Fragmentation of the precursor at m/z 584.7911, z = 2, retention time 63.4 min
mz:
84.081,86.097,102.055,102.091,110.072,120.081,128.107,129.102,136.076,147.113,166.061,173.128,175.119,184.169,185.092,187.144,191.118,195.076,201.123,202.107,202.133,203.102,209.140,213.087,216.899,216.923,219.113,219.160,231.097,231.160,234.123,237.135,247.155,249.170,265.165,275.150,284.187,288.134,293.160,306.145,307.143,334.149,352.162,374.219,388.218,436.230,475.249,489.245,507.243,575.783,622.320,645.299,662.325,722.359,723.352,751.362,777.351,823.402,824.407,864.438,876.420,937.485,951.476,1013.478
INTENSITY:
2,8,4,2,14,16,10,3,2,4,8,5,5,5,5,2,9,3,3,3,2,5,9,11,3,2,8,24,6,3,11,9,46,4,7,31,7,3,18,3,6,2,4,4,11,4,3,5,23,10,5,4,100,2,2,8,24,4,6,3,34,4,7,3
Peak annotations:
- y1 +R, 175.119
- y3 +NF, 436.230
- y5 +PE, 662.325
- y6 +D, 777.351
- y7 +V, 876.420
- y8 +H, 1013.478
- y8^2, 507.243
- b2 +[+42.0106]-LH, 293.160
- y5-17, 645.299
- b2-18, 275.150
- b3-18, 374.219
- b4-18, 489.245
- a1, 128.107
- a2, 265.165
- parent-18^2, 575.783
- internal DP-28, 185.092
- internal HV-28, 209.140
- internal DP, 213.087
- internal HV, 237.135
- internal HVD, 352.162
- imm L/I, 86.097
- imm E, 102.055
- imm H, 110.072
- imm F, 120.081
Peptide: [+42.0106]-LHVDPENFR
ID confidence: 0.85
Also possible: something else (prob. 0.15)
PTMs: acetylation on the N-terminus
Calculated monoisotopic mass: 1167.5673 Da
Error: +0.3 ppm
Explained intensity: 60%
Backbone bonds with an ion: 6 of 8
Precursor neutral mass: 1167.568 Da

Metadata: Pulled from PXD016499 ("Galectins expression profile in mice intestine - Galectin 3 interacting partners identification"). This one is from Mus musculus. Sample conditions: strain: C57BL/6; material: jejunum enterocytes. The digest was prepared with trypsin. These are HCD spectra.